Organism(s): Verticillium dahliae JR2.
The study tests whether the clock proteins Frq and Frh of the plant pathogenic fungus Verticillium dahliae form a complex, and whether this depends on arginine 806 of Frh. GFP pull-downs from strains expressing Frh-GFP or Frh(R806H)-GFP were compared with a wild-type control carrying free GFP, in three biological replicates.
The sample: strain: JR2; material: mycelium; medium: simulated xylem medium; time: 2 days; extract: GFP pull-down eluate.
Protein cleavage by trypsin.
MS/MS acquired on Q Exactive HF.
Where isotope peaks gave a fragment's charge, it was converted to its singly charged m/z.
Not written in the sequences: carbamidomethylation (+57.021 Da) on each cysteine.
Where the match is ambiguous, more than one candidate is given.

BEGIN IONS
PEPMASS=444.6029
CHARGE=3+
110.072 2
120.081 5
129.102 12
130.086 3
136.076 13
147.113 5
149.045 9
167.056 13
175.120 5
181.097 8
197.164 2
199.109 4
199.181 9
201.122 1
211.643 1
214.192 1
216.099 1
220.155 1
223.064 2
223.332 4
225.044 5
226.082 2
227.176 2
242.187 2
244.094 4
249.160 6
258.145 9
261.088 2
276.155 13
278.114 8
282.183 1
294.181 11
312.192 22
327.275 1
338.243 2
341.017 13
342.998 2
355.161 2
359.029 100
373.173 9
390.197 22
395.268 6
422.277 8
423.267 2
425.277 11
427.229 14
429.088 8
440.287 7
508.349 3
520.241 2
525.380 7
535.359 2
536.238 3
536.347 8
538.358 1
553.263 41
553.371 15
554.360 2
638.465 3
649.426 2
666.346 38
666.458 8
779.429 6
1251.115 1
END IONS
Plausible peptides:
1) KLPTLLLYNEK (firm)
Modified residues: none; Share of listed intensity explained: 60%; Backbone bonds with an ion: 8 of 10; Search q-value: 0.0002; Measured neutral mass: 1330.787 Da; Residues whose order the peaks leave open: K1-L2, P3-T4
Annotation: 147.113 (y(1)) | 276.155 (y(2)) | 390.197 (y(3)) | 553.263 (y(4)) | 666.346 (y(5)) | 779.429 (y(6)) | 242.187 (b(2)) | 440.287 (b(4)) | 553.371 (b(5)) | 666.458 (b(6)) | 129.102 (y(1)-H2O) | 130.086 (y(1)-NH3) | 258.145 (y(2)-H2O) | 373.173 (y(3)-NH3) | 536.238 (y(4)-NH3) | 422.277 (b(4)-H2O) | 211.643 (b(4)-H2O^2+) | 535.359 (b(5)-H2O) | 536.347 (b(5)-NH3) | 649.426 (b(6)-NH3) | 214.192 (a(2)) | 525.380 (a(5)) | 638.465 (a(6)) | 181.097 (int. PT-H2O) | 199.109 (int. PT) | 199.181 (int. LL-CO) | 216.099 (int. NE-CO) | 226.082 (int. NE-H2O) | 227.176 (int. LL) | 244.094 (int. NE) | 278.114 (int. YN) | 294.181 (int. LPT-H2O) | 312.192 (int. LPT) | 425.277 (int. LPTL) | 520.241 (int. LYNE) | 538.358 (int. PTLLL) | 136.076 (imm. Y)